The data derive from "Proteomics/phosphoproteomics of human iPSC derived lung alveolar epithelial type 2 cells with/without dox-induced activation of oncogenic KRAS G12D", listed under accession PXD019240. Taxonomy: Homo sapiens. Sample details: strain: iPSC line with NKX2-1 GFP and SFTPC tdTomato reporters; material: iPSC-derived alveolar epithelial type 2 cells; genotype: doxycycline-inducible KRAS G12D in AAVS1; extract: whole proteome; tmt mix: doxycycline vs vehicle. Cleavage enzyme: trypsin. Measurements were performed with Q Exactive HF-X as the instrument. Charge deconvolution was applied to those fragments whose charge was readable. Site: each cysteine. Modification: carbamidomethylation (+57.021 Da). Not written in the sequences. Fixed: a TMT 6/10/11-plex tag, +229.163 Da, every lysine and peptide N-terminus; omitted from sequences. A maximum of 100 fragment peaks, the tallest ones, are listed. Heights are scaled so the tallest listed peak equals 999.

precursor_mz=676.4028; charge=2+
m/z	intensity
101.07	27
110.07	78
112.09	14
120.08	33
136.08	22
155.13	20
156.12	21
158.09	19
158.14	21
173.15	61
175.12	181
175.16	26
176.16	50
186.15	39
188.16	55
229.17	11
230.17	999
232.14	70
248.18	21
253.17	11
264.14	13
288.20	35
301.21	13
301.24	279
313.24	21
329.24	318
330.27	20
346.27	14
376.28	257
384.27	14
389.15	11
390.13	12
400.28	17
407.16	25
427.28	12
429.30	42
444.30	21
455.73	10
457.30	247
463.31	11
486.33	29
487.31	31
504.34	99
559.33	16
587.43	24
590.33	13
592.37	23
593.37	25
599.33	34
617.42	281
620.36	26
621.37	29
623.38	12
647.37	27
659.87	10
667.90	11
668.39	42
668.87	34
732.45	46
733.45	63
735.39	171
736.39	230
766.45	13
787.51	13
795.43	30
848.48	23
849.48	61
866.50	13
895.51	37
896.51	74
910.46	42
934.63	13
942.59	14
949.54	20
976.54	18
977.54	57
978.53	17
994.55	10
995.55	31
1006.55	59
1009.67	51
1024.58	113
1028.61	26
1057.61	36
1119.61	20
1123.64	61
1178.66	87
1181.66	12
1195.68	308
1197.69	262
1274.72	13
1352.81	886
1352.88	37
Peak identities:
* 376.28 = y1 +K
* 504.34 = y2 +Q
* 617.42 = y3 +L
* 732.45 = y4 +D
* 895.51 = y5 +Y
* 329.24 = b1 +V
* 457.30 = b2 +Q
* 620.36 = b3 +Y
* 735.39 = b4 +D
* 848.48 = b5 +L
* 976.54 = b6 +Q
* 486.33 = y2-H2O
* 487.31 = y2-NH3
* 1006.55 = y6-NH3
* 301.24 = a1
* 429.30 = a2
* 592.37 = a3
* 407.16 = internal QYD
* 101.07 = imm Q
* 136.08 = imm Y
* 230.17 = intact tag
Best match: VQYDLQK (almost certain)
Elemental formula: C56[13C]8H104N12[15N]2O17
Monoisotopic mass: 1350.7913 Da
Precursor mass error: -0.2 ppm
Matched intensity: 44%
Bonds covered: 6 of 6
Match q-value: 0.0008
Protein match: Desmoplakin (DSP, P15924)
Position in protein: 1510-1516
Taxon: Homo sapiens
Observed mass: 1350.791 Da